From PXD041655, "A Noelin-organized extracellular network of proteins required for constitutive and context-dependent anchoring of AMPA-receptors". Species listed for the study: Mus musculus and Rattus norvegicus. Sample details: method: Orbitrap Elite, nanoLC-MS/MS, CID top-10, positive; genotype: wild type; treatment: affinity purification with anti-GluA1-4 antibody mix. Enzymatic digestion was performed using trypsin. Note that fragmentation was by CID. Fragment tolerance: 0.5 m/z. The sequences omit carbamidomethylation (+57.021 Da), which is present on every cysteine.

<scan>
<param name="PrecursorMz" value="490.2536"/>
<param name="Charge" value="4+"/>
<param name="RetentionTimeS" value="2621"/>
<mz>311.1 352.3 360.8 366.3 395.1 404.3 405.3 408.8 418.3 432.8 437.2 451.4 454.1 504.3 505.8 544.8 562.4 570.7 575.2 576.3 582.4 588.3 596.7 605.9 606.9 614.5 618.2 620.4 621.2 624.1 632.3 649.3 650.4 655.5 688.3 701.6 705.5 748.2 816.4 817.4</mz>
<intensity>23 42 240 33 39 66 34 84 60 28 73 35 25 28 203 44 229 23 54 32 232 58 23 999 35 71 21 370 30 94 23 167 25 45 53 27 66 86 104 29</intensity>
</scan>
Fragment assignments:
816.4,y8
408.8,y8^2+
505.8,y10^2+
562.4,y11^2+
605.9,y12^2+
655.5,y13^2+
582.4,y18^3+
649.3,b7
620.4,b13^2+
705.5,b15^2+
588.3,y6-18
632.3,b7-17
748.2,y16^2+ or b8
650.4,b7 iso1
Sequence: VNIHGGAVSLGHPIGMS[+27.9949]GAR - highly likely, 85%
Modified residues: formylation on S17
Chemical formula: C83H136N28O25S
Calculated mass: 1956.9952 Da
Intensity explained: 68%
Cleavages seen: 8 of 19
From protein: Acetyl-CoA acetyltransferase, mitochondrial (Acat1, Q8QZT1)
Taxon: Mus musculus